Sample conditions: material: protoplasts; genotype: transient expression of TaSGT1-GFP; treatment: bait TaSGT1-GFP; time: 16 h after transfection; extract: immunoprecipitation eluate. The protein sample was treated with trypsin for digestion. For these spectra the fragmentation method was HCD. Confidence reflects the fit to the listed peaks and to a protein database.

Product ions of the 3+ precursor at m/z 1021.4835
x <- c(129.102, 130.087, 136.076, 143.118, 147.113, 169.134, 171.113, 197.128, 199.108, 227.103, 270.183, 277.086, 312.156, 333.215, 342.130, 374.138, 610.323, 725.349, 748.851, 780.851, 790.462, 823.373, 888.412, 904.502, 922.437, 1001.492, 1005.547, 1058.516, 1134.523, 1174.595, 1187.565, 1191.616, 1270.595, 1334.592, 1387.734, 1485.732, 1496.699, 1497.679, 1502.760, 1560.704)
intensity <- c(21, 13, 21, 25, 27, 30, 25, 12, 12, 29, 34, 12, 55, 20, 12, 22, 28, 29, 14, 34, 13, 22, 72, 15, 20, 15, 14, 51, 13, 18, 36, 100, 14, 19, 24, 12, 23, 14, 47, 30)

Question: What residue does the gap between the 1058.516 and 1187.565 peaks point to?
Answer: Spacing 129.049 -> glutamate (E), residue mass 129.043.

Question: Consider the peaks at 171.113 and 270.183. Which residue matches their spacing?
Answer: A gap of 99.070 fits valine (V), residue mass 99.068.

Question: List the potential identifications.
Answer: GLVVGLNHNTGEPVDPEM[+15.9949]EGIYDNYSVK [99%]

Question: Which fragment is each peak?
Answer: 129.10 = y1-H2O, 130.09 = y1-NH3, 136.08 = Y immonium, 143.12 = a2, 147.11 = y1, 169.13 = internal-PV-CO, 171.11 = b2, 197.13 = internal-PV, 199.11 = internal-EP-CO, 227.10 = internal-EP, 270.18 = b3, 277.09 = internal-EM[+15.9949], 312.16 = internal-PVD, 333.22 = y3, 342.13 = internal-DPE, 374.14 = internal-PEM[+15.9949], 610.32 = y5, 725.35 = y6, 748.85 = y13-CH4SO++, 780.85 = y13++, 790.46 = b8, 888.41 = y7, 904.50 = b9, 1001.49 = y8, 1005.55 = b10, 1058.52 = y9, 1174.60 = b12-NH3, 1187.57 = y10, 1191.62 = b12, 1270.60 = y11-CH4SO, 1334.59 = y11, 1387.73 = b14, 1485.73 = b15-NH3, 1496.70 = y13-CH4SO, 1502.76 = b15, 1560.70 = y13

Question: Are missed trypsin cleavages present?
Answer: There are none.

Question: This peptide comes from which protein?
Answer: T-complex protein 1 subunit zeta (LOC123129049, A0A3B6NXW9), residues 477 to 504; the same sequence is also encoded elsewhere (other genes: 1).

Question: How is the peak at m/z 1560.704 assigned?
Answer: m/z 1560.704 corresponds to y13, i.e. the last 13 residues (PEMEGIYDNYSVK), charge 1+.

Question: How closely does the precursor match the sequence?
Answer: Calculated m/z: 1021.4852; error: -1.7 ppm.